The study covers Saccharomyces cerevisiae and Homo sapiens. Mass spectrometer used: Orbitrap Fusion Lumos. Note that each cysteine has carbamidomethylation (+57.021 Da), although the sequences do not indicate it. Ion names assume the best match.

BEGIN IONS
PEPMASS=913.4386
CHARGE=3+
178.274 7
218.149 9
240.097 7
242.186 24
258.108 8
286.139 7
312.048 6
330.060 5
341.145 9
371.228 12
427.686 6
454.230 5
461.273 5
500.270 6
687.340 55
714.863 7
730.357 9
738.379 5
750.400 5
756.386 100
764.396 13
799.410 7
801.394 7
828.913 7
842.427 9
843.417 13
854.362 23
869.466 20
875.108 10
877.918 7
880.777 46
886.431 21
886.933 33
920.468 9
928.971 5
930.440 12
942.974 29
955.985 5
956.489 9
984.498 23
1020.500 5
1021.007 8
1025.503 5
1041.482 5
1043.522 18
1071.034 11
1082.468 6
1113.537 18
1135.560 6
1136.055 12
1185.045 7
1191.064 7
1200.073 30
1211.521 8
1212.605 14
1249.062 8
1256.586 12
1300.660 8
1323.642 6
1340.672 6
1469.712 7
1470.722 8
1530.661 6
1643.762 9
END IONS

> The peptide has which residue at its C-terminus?
Lysine (K).

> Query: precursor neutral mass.
2737.294 Da [(m/z − 1.00728) × 3].

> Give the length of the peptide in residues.
The peptide is 24 residues long.

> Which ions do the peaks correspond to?
y2 +AK: 218.149
y5 +GSV: 461.273
y8 +PS(ph)E: 854.362
y8^2+: 427.686
y10 +DI: 1082.468
y11 +E: 1211.521
y22^2+: 1249.062
b2 +LK: 242.186
b3 +E: 371.228
b4 +E: 500.270
b6 +TE: 730.357
b7 +A: 801.394
b8 +E: 930.440
b9 +L: 1043.522
b11 +KE: 1300.660
b12^2+ +Q: 714.863
b13^2+ +V: 764.396
b14^2+ +E: 828.913
b15^2+ +D: 886.431
b16^2+ +I: 942.974
y8-H3PO4: 756.386
y9-H3PO4: 869.466
y10-H3PO4: 984.498
y11-H3PO4: 1113.537
y12-H3PO4: 1212.605
y13-H3PO4: 1340.672
y14-H3PO4: 1469.712
y15-H3PO4^2+: 799.410
y17-H3PO4^2+: 920.468
y18-H3PO4^2+: 955.985
y19-H3PO4^2+: 1020.500
y20-H3PO4^2+: 1071.034
y21-H3PO4^2+: 1135.560
y22-H3PO4^2+: 1200.073
b9-H2O: 1025.503
b15-NH3^2+: 877.918
parent-H3PO4^3+: 880.777
EQ-H2O internal: 240.097
EQ internal: 258.108
b15^2+ iso1: 886.933
y18-H3PO4^2+ iso1: 956.489
y19-H3PO4^2+ iso1: 1021.007
y21-H3PO4^2+ iso1: 1136.055
y14-H3PO4 iso1: 1470.722

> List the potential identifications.
LKEETEAELKEQVEDIPS(ph)EGSVAK (85%); else LKEETEAELKEQVEDIPSEGS(ph)VAK (10%)